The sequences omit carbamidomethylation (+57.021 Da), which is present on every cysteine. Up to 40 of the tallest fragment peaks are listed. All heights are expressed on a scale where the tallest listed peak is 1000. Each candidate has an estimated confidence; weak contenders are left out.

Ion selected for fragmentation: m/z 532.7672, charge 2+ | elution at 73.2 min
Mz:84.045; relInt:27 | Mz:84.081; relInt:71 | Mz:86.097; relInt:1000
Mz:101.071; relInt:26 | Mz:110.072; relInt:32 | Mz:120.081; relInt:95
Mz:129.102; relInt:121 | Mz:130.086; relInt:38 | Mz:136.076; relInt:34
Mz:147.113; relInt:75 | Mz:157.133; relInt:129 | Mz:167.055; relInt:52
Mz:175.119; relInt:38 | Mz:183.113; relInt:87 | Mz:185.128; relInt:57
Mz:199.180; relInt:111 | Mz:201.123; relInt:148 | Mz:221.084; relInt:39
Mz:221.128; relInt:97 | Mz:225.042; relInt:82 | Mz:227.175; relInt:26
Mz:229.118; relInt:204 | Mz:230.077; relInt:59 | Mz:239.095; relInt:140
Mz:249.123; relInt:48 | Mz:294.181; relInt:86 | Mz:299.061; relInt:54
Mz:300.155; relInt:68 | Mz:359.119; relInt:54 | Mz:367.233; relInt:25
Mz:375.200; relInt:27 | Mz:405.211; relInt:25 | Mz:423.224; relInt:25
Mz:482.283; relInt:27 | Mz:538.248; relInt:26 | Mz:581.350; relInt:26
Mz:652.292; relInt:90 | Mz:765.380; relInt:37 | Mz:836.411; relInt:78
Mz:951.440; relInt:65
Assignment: LDAINDEFK - 0.99
Modified residues: none; Formula: C47H73N11O17; Calculated mass: 1063.5186 Da; Bond coverage: 8 of 8; Observed mass: 1063.520 Da
Ion assignments: 84.05 imm(E-H2O), 84.08 imm(K-NH3), 86.10 imm(L/I), 120.08 imm(F), 129.10 y1-H2O, 130.09 y1-NH3, 147.11 y1, 157.13 int(AI-CO), 185.13 int(AI), 201.12 a2, 229.12 b2, 230.08 int(ND), 294.18 y2, 300.16 b3, 359.12 int(NDE), 405.21 y3-H2O, 423.22 y3, 538.25 y4, 652.29 y5, 765.38 y6, 836.41 y7, 951.44 y8

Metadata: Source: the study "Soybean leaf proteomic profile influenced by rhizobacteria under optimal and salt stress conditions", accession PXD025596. The sample is from Glycine max. Conditions of this sample: material: leaf; setting: growth chamber, vermiculite; time: 28 days after planting. The sample was digested using trypsin. The peptides were measured on Q Exactive HF.